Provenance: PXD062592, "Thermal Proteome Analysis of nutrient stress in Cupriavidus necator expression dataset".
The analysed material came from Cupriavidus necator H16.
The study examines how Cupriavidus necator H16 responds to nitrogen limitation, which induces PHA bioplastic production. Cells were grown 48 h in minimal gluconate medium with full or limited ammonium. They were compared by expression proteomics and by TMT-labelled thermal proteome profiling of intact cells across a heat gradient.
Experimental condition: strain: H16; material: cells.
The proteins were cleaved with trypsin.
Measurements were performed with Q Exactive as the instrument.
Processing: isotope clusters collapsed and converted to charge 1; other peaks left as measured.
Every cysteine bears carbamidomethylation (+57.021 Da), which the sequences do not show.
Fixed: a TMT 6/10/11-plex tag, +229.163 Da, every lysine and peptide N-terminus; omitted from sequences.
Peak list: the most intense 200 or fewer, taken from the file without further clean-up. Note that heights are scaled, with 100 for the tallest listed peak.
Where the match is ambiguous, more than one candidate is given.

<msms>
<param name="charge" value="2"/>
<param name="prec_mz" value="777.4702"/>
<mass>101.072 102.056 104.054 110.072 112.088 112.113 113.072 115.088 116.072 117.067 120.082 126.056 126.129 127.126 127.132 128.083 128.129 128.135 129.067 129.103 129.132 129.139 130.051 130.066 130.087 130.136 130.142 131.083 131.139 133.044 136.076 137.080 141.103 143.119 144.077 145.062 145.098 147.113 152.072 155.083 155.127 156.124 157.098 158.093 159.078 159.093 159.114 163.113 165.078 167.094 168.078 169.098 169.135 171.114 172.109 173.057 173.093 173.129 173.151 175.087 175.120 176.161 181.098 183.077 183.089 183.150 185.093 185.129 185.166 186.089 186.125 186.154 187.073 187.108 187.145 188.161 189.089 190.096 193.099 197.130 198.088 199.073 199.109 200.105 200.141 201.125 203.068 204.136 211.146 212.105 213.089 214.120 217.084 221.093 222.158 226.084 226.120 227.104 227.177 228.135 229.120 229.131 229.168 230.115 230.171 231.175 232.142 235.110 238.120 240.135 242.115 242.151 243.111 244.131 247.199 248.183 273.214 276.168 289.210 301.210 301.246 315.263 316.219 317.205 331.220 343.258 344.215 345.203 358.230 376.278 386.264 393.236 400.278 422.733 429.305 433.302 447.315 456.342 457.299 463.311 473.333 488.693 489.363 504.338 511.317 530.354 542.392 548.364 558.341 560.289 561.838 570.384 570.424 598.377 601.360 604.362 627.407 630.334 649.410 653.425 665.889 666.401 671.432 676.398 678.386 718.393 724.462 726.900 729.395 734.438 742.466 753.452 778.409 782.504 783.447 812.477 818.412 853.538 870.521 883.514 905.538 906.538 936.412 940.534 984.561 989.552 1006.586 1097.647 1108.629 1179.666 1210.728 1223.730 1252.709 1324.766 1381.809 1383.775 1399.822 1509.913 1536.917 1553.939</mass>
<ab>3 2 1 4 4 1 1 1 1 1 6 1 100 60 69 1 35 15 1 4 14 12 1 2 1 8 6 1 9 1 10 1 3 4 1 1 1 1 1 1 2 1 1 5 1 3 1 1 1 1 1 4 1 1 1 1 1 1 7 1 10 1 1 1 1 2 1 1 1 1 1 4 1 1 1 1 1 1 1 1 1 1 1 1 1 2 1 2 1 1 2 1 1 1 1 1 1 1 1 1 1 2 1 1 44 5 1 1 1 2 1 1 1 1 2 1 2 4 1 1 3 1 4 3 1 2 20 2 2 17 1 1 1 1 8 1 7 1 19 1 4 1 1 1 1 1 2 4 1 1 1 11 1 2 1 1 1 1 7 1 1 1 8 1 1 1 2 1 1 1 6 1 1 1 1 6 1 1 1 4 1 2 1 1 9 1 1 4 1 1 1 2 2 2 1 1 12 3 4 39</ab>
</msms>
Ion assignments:
reporter ion	126.13
reporter ion	127.13
reporter ion	127.13
reporter ion	128.13
reporter ion	128.14
reporter ion	129.13
reporter ion	129.14
reporter ion	130.14
reporter ion	130.14
reporter ion	131.14
Imm-Y	136.08
Imm-Y 13C	137.08
cleaved tag	230.17
cleaved tag 13C	231.18
a1	316.22
b1	344.22
y1	376.28
a2	429.31
y2	447.32
b2	457.30
y3-H2O	530.35
a3	542.39
y3	548.36
b3	570.38
y4	649.41
b4-H2O	653.43
b4	671.43
b5-H2O	724.46
b5	742.47
y5	812.48
y6	883.51
b6	905.54
b6 13C	906.54
y7	984.56
b7-NH3	989.55
b7	1006.59
y8	1097.65
y9	1210.73
parent	1553.94
Candidate peptides:
  NLITAYTTAK - 99%
Mods: only the fixed ones
Formula: C65[13C]8H122N14[15N]2O20
Explained intensity: 71%
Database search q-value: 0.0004
From protein: Hydrolase (ycaC, Q0KB07)
Location: 196-205
Protein's organism: Cupriavidus necator
Order taken from the database: none